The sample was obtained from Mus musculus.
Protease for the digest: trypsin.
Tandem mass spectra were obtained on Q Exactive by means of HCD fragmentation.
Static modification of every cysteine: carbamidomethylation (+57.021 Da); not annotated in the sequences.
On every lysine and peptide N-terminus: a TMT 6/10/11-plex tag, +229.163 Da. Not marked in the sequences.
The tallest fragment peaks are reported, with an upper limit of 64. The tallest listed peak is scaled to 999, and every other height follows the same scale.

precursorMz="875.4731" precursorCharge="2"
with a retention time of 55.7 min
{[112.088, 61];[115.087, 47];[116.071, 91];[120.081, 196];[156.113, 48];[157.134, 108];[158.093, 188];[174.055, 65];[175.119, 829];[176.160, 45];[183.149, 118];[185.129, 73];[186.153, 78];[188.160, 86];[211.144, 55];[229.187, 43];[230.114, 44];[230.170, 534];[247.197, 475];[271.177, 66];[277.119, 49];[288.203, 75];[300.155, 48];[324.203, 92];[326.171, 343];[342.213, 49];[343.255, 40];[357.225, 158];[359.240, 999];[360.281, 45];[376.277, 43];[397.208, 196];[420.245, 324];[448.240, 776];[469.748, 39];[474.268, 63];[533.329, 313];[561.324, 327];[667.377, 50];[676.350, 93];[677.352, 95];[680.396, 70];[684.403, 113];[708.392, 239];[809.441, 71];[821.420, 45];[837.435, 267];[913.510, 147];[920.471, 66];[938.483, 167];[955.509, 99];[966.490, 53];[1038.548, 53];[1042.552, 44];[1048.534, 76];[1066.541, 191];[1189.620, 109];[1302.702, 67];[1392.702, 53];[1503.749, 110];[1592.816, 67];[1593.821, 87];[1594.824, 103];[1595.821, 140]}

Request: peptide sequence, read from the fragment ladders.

For precursor m/z 875.4731 and charge 2+: neutral mass 1748.932 Da.

Beginning at water plus a proton (19.018), read the y ions from the C-terminus:
y1 175.119: +156.101 = R
y2 288.203: +113.084 = L/I
y3 359.240: +71.037 = A
y4 474.268: +115.028 = D
y6 684.403: +210.135 = a mass that would fit L/I + P
y8 913.510: +229.107 = a mass that would fit Q + T
y9 1042.552: +129.042 = E
y10 1189.620: +147.068 = F
y11 1302.702: +113.082 = L/I
Remainder from the last y ion to MH+: 447.24 = a mass that would fit A + M(+15.99), or M + S, after taking off the terminal +229.16

b fragments, read from the N-terminus, starting with one proton (1.007):
b ion 448.240: +447.233 = a mass that would fit A + M(+15.99), or M + S, after taking off the terminal +229.16
b ion 561.324: +113.084 = L/I
b ion 708.392: +147.068 = F
b ion 837.435: +129.043 = E
b ion 938.483: +101.048 = T
b ion 1066.541: +128.058 = Q

Combined: [447.233 Da]LFETQ[210.135 Da]DALR. These steps give only the mass of each gap. Leu and Ile weigh the same, so both are written L.

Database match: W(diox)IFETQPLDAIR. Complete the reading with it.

447.233 = (tmt)-W(diox) (calculated 447.232)
210.135 = PL (calculated 210.137)
The whole peptide comes to 1748.930 Da, against 1748.932 measured.

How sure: 0.90
Annotation:
- immonium R-NH3, 112.09
- immonium F, 120.08
- int. AI-CO, 157.13
- y1-NH3, 158.09
- y1, 175.12
- int. PL-CO, 183.15
- int. AI, 185.13
- int. PL, 211.14
- int. TQ, 230.11
- cleaved tag, 230.17
- y2-NH3, 271.18
- int. FE, 277.12
- y2, 288.20
- int. LDA, 300.16
- int. PLD, 326.17
- y3-NH3, 342.21
- y3, 359.24
- int. PLDA, 397.21
- a1, 420.25
- b1, 448.24
- y4, 474.27
- a2, 533.33
- b2, 561.32
- y6-NH3, 667.38
- a3, 680.40
- y6, 684.40
- b3, 708.39
- a4, 809.44
- b4, 837.44
- y8, 913.51
- b5-H2O, 920.47
- b5, 938.48
- a6, 1038.55
- y9, 1042.55
- b6-H2O, 1048.53
- b6, 1066.54
- y10, 1189.62
- y11, 1302.70